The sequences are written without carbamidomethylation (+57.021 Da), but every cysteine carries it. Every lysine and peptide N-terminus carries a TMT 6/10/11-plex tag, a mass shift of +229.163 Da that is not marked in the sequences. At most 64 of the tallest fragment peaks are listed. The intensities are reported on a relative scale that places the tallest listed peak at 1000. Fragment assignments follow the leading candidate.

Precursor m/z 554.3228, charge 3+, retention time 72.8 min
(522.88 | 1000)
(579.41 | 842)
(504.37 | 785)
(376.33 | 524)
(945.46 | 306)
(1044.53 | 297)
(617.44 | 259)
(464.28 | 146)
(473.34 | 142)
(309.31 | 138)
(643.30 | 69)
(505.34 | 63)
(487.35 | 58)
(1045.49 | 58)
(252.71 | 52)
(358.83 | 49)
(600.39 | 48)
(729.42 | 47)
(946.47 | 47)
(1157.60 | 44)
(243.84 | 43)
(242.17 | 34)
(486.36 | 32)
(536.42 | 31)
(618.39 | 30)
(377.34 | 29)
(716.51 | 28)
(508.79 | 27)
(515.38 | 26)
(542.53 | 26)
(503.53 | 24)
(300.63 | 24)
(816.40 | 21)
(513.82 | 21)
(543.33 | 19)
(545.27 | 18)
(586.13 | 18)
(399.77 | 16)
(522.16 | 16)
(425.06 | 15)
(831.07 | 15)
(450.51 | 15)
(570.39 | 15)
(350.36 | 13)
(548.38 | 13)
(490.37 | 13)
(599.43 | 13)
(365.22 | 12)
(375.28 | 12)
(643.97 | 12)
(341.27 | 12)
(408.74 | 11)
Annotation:
y2(2+)	252.71
y3(2+)	309.31
y4(2+)	358.83
y1	376.33
y1 13C	377.34
b6-H2O(2+)	464.28
b6(2+)	473.34
y2-H2O	486.36
y2-NH3	487.35
y2	504.37
y2 13C	505.34
b7-H2O(2+)	513.82
b7(2+)	522.88
b8(2+)	579.41
b3	600.39
y3	617.44
y3 13C	618.39
b9(2+)	643.30
y4	716.51
b4	729.42
b5	816.40
b6	945.46
b6 13C	946.47
b7	1044.53
b7 13C	1045.49
b8	1157.60
Proposed peptide: LQEESEVLQK (near certain)
Mods: only the fixed ones; Elemental formula: C67[13C]8H127N15[15N]2O24; Mass error: +1.0 ppm; Matched intensity: 91%; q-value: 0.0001; Protein match: Queuine tRNA-ribosyltransferase accessory subunit 2 (QTRT2, Q9H974); Position in protein: 177-186; Species: Homo sapiens; Measured neutral mass: 1659.947 Da

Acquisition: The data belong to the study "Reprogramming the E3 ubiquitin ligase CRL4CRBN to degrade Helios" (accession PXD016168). Sample species: Homo sapiens. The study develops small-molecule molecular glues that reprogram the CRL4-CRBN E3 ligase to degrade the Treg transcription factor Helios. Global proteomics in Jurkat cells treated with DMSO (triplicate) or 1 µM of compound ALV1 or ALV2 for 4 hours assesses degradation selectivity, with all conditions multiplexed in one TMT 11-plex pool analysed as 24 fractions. Proteins were digested with trypsin. MS/MS on Orbitrap Fusion Lumos, fragmentation by CID. Fragments were measured at unit resolution, so match them within 0.5 m/z.